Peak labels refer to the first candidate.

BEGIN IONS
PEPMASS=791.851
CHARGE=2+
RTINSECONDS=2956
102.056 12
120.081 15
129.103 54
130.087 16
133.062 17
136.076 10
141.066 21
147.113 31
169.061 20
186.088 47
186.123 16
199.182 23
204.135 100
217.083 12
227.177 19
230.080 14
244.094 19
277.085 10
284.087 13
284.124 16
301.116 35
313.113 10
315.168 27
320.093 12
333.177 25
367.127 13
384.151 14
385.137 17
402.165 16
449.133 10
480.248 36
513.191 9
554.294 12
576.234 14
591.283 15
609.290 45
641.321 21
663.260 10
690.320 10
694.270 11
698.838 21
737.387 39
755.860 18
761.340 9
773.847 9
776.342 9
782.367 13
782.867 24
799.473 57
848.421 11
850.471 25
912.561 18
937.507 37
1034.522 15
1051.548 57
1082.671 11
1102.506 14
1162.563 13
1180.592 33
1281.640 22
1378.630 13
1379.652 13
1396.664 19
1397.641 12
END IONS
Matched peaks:
133.062,y1
694.270,y6
227.177,b2
244.094,y2-18
199.182,a2
102.056,imm(E)
136.076,imm(Y)
Interpretation: LISPGEYEIGDM(+15.99)EN
How sure: 60%
Close rivals: none
Neutral mass: 1581.687 Da

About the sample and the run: Source species: Saccharomyces cerevisiae. The study screens AMPylated (and phosphorylated) proteins in yeast mitochondria from wild-type cells and cells lacking the SelO-family AMPylase Fmp40. Percoll-purified mitochondria from both strains were analysed label-free, alongside Trx3-myc pull-downs from both backgrounds. A role for Atp16 serine 29 modification in ATP synthase coupling was then tested with point mutants. The sample: material: mitochondria; genotype: fmp40 deletion; method: Orbitrap Exploris 480, DDA positive mode. Digestion: trypsin. The technique used to fragment the peptides was HCD.